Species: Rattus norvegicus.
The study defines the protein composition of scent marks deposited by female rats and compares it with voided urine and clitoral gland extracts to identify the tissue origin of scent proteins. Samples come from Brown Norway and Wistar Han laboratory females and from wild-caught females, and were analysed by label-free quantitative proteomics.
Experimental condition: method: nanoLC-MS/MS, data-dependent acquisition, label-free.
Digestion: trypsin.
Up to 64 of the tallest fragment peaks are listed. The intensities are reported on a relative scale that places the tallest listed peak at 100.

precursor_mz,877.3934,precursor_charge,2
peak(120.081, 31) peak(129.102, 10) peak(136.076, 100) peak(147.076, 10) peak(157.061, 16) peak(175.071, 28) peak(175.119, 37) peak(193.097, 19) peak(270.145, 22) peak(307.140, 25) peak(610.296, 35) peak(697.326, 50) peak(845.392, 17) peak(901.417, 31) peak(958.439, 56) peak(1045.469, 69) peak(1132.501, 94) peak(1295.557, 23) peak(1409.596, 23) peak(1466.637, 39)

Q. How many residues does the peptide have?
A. The peptide is 19 residues long.

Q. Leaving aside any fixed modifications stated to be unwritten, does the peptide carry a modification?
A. No, none to report.

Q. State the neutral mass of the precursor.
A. The calculation (m/z − 1.00728) × 2 returns 1752.772 Da.

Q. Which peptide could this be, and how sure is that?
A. SSLGGGYSSGGFSGGSFSR (99%)

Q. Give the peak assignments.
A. 120.08 immonium F; 136.08 immonium Y; 147.08 a2+; 157.06 b2-H2O+; 175.07 b2+; 175.12 y1+; 270.15 b3-H2O+; 610.30 y6+; 697.33 y7+; 901.42 y9+; 958.44 y10+; 1045.47 y11+; 1132.50 y12+; 1295.56 y13+; 1409.60 y15+; 1466.64 y16+

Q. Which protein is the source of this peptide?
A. Keratin, type I cytoskeletal 10 (Krt10, Q6IFW6), residues 37 to 55.

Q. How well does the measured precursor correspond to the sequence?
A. The computed m/z is 877.3924; the error is therefore +1.1 ppm.

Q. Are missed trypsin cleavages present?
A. None were missed.

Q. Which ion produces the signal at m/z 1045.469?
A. The ion y11+ gives the peak at m/z 1045.469; it corresponds to the last 11 residues (SGGFSGGSFSR), charge 1+.